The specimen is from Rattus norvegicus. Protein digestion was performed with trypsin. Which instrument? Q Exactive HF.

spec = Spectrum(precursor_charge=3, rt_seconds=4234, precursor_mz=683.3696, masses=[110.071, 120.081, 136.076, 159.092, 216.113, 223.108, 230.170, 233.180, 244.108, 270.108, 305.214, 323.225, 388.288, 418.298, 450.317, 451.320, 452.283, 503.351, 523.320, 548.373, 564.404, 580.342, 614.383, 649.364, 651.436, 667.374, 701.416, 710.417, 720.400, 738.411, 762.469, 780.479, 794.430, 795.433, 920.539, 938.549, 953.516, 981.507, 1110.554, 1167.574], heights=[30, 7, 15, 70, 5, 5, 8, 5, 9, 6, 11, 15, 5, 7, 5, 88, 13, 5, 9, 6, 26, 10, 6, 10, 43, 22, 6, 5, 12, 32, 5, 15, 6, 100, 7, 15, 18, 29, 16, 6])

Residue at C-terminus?
Lysine, symbol K.

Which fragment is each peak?
immonium F 120.081 | immonium W 159.092 | int. GW-CO 216.113 | int. GW 244.108 | whole tag 305.214 | y1 451.320 | b1 452.283 | b2 523.320 | y2 564.404 | b3 580.342 | b4-H2O 649.364 | y3 651.436 | b4 667.374 | a5 710.417 | b5-H2O 720.400 | b5 738.411 | y4-H2O 762.469 | y4 780.479 | b6 795.433 | y6-H2O 920.539 | y6 938.549 | a7 953.516 | b7 981.507 | b8 1110.554 | b9 1167.574

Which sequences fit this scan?
[TMTpro]-FAGSAGWEGTESLK[TMTpro], 0.99

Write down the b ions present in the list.
b1, b2, b3, b4, b5, b6, b7, b8 and b9.